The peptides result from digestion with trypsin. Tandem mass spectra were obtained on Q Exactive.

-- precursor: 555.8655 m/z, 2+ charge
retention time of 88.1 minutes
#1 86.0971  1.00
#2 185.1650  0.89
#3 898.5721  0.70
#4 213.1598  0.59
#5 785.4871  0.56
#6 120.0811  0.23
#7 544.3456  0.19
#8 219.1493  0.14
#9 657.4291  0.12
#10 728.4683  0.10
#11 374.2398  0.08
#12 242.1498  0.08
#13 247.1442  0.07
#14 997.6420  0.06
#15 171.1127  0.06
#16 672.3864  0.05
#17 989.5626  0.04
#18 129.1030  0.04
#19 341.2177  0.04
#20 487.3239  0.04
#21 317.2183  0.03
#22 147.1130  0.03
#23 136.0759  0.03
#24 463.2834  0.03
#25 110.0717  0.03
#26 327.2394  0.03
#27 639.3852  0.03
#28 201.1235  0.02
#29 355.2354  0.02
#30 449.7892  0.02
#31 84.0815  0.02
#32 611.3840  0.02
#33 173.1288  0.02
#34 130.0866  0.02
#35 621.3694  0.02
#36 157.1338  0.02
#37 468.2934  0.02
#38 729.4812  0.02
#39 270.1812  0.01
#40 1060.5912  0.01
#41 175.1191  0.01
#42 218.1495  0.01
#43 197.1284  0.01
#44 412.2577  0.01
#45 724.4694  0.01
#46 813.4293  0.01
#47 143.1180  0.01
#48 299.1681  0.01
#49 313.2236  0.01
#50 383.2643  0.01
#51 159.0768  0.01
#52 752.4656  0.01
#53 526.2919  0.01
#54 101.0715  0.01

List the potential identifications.
IVIGALGLGGLK
Assignment confidence: 99%
Also possible: -

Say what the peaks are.
imm K-NH3	84.08
imm L/I	86.10
y1-H2O	129.10
y1-NH3	130.09
int. IG-CO	143.12
y1	147.11
int. IG	171.11
a2	185.17
b2	213.16
int. IGA	242.15
int. VIG	270.18
y3	317.22
int. VIGA	341.22
int. IGAL	355.24
y4	374.24
b4	383.26
y10²⁺	449.79
y5	487.32
y6	544.35
y7	657.43
y8	728.47
y9	785.49
y10	898.57
y11	997.64

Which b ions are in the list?
b2 and b4.

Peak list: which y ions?
y1, y3, y4, y5, y6, y7, y8, y9, y10 and y11.